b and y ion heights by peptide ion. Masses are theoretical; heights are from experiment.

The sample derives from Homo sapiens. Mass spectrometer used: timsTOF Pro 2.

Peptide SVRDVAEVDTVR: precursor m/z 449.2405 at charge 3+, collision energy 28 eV
274.19=356 y2
279.16=205 b5++
343.21=242 b3
375.24=530 y3
395.21=55 y7++
458.24=406 b4
490.26=1000 y4
557.30=274 b5
589.33=653 y5
628.34=771 b6
718.37=356 y6
757.38=343 b7
789.41=260 y7

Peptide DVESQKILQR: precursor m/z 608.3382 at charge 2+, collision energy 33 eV
303.18=700 y2
344.15=400 b3
416.26=183 y3
529.35=733 y4
657.44=367 y5
785.50=833 y6
872.53=1000 y7
1001.57=167 y8

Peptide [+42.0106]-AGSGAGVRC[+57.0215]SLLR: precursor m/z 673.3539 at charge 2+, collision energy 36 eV
258.11=721 b3
288.20=604 y2
315.13=1000 b4
488.32=512 y4
648.35=884 y5
945.42=256 b10
1058.50=233 b11
1171.59=768 b12

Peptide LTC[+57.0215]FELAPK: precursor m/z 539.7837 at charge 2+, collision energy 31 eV
244.17=474 y2
315.20=539 y3
428.29=308 y4
522.24=692 b4
557.33=820 y5
651.28=154 b5
704.40=1000 y6
864.43=859 y7
965.48=564 y8

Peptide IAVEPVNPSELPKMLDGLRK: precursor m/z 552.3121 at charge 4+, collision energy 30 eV
473.32=190 y4
510.29=672 b5
529.31=1000 y9++
588.35=190 y5
609.36=172 b6
701.43=776 y6
723.40=500 b7
742.42=1000 y13++
832.47=466 y7
960.57=879 y8
1057.62=604 y9

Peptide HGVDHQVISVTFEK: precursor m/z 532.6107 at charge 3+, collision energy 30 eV
276.16=629 y2
337.65=1000 b6++
387.19=839 b7++
409.18=339 b4
423.22=436 y3
443.73=597 b8++
524.27=500 y4
525.80=452 y9++
546.24=887 b5
674.30=371 b6
710.37=597 y6
773.37=645 b7
886.45=161 b8
1050.58=161 y9

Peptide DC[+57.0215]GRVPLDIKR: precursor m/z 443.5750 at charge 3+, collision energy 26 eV
276.06=192 b2
294.63=446 b5++
303.21=331 y2
416.30=454 y3
489.19=469 b4
527.33=1000 y9++
531.32=485 y4
588.26=392 b5
607.35=277 y10++
644.41=400 y5
798.39=308 b7
913.42=677 b8

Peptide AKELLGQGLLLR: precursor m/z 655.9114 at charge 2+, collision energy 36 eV
200.14=354 b2
288.20=161 y2
329.18=396 b3
401.29=52 y3
442.27=307 b4
514.37=354 y4
555.35=505 b5
571.39=318 y5
612.37=52 b6
699.45=245 y6
756.47=1000 y7
869.56=651 y8
910.54=115 b9
982.64=260 y9
1111.68=318 y10
1239.78=161 y11

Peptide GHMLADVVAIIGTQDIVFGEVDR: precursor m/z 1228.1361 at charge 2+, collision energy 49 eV
290.15=368 y2
326.13=982 b3
510.25=175 b5
518.26=860 y4
575.28=1000 y5
625.28=702 b6
722.35=211 y6
724.34=544 b7
821.42=597 y7
823.41=175 b8
894.45=982 b9
934.50=684 y8
1007.53=228 b10
1049.53=456 y9
1120.62=702 b11
1177.58=754 y10
1177.64=211 b12
1278.63=193 y11
1278.69=175 b13
1335.65=807 y12
1406.75=193 b14
1448.74=404 y13
1561.82=597 y14
1632.86=438 y15
1634.86=211 b16